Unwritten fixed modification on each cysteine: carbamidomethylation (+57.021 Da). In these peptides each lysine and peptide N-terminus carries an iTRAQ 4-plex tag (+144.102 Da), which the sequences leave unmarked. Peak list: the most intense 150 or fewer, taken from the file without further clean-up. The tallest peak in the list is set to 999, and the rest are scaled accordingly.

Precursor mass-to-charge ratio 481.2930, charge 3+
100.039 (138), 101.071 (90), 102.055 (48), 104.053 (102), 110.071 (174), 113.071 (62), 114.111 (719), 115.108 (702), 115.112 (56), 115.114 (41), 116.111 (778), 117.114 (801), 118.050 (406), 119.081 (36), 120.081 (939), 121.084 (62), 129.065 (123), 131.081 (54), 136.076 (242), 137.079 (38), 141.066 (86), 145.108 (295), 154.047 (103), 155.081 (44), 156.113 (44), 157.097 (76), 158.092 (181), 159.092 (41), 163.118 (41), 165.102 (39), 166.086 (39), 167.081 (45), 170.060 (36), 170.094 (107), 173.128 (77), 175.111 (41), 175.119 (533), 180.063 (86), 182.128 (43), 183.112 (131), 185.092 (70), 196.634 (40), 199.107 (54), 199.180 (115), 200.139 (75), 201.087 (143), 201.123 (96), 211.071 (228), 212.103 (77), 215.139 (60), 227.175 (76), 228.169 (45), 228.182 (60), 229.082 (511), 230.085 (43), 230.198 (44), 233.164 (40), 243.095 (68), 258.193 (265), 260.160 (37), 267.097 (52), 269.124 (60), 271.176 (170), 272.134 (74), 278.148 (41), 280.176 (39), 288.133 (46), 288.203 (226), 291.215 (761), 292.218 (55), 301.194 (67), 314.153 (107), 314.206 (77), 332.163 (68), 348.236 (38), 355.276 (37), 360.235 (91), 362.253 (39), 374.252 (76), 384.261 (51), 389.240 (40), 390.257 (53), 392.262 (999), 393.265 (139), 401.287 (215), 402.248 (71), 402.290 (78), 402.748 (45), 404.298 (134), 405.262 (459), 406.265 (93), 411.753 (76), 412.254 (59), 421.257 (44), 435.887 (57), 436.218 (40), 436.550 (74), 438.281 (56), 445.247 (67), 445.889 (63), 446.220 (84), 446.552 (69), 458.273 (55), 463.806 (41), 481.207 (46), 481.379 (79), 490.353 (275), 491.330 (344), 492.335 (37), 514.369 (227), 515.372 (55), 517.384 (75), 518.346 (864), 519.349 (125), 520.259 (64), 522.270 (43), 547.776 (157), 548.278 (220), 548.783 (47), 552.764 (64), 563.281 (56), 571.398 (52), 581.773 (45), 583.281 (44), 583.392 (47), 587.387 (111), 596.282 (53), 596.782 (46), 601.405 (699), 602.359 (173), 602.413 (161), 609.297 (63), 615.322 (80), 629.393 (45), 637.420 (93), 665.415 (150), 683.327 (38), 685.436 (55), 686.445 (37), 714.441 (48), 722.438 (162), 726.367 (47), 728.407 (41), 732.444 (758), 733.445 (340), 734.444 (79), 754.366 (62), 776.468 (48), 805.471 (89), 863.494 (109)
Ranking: {"LFLFGTQVTK": "99%"}
Modifications: only the fixed ones
Elemental formula: C64[13C]6H112N14[15N]2O16
Calculated monoisotopic mass: 1440.8584 Da
Precursor error: -0.9 ppm
Matched intensity: 45%
Bond coverage: 8 of 9
Observed mass: 1440.857 Da
Order taken from the database: T6-Q7
Peak annotations: 392.262 [y(2)] | 120.081 [F immonium] | 518.346 [b(3)] | 117.114 [tag reporter] | 116.111 [tag reporter] | 291.215 [y(1)] | 114.111 [tag reporter] | 115.108 [tag reporter] | 405.262 [b(2)] | 491.330 [y(3)] | 145.108 [cleaved tag] | 490.353 [a(3)] | 258.193 [b(1)] | 602.359 [y(4)-NH3] | 722.438 [b(5)] | 665.415 [b(4)] | 393.265 [y(2) 13C] | 519.349 [b(3) 13C] | 637.420 [a(4)] | 406.265 [b(2) 13C] | 101.071 [Q immonium] | 805.471 [b(6)-H2O] | 374.252 [y(2)-H2O] | 301.194 [y(4)-H2O 2+] | 121.084 [F immonium 13C] | 115.112 [tag reporter] | 292.218 [y(1) 13C] | 230.198 [a(1)] | 115.114 [tag reporter] | 196.634 [y(2) 2+] | 492.335 [y(3) 13C]

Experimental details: Species: Mus musculus. Recorded for this sample: material: sperm; itraq mix: Cmtm4 knockout and wild type. The peptides come from proteins digested with trypsin. The instrument in this experiment was Q Exactive.